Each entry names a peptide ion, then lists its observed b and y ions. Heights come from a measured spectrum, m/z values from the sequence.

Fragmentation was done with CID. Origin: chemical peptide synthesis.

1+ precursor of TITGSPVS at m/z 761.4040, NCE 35
302.171 <100> y3+
373.208 <3> b4+
389.203 <15> y4+
446.225 <12> y5+
460.240 <55> b5+
547.272 <91> y6+
557.293 <9> b6+
656.361 <95> b7+

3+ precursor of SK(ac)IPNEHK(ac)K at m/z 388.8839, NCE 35
129.576 <1> b2++
147.113 <2> y1+
227.642 <3> y3++
258.145 <23> b2+
317.218 <4> y2+
349.185 <3> y5++
356.187 <2> b6++
371.229 <19> b3+
397.711 <40> y6++
454.277 <100> y3+
468.282 <2> b4+
509.769 <2> b8++
539.306 <6> y8++
583.320 <2> y4+
697.363 <2> y5+
794.416 <2> y6+

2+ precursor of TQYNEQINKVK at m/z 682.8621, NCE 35
230.114 <24> b2+
246.181 <7> y2+
374.276 <7> y3+
393.177 <10> b3+
486.777 <2> y8++
488.319 <23> y4+
507.220 <3> b4+
560.275 <5> b9++
568.309 <82> y9++
601.403 <21> y5+
609.809 <4> b10++
632.338 <9> y10++
636.262 <10> b5+
729.462 <22> y6+
764.321 <6> b6+
858.504 <21> y7+
877.405 <10> b7+
972.547 <45> y8+
991.448 <8> b8+
1119.543 <14> b9+
1135.611 <100> y9+
1218.611 <40> b10+